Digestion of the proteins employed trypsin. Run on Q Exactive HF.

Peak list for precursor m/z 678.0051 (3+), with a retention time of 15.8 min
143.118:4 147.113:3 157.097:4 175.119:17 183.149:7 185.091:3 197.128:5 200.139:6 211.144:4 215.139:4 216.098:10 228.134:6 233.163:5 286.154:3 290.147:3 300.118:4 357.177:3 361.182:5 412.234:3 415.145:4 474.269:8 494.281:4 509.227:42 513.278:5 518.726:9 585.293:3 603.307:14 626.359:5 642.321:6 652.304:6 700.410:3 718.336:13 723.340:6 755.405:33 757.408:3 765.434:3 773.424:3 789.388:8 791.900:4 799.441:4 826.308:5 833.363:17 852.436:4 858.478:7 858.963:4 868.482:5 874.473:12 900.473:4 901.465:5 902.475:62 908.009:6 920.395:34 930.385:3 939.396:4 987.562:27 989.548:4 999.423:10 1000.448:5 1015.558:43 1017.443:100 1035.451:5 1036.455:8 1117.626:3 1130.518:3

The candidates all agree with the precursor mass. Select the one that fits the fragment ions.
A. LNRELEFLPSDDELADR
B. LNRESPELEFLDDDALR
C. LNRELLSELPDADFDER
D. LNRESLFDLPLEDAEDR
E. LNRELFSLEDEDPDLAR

Best fit: A

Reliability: very high
Peak assignments:
- int(PS-CO), 157.097
- y1, 175.119
- int(LP-CO), 183.149
- int(PS), 185.091
- a2, 200.139
- int(LP), 211.144
- b2, 228.134
- y2, 290.147
- int(PSD), 300.118
- y3, 361.182
- int(PSDD), 415.145
- y4, 474.269
- y9(2+), 509.227
- b4, 513.278
- y5-H2O, 585.293
- y5, 603.307
- b5, 626.359
- y6, 718.336
- b6, 755.405
- y7, 833.363
- a7, 874.473
- b7, 902.475
- y8, 920.395
- a8, 987.562
- b8, 1015.558
- y9, 1017.443
- y10, 1130.518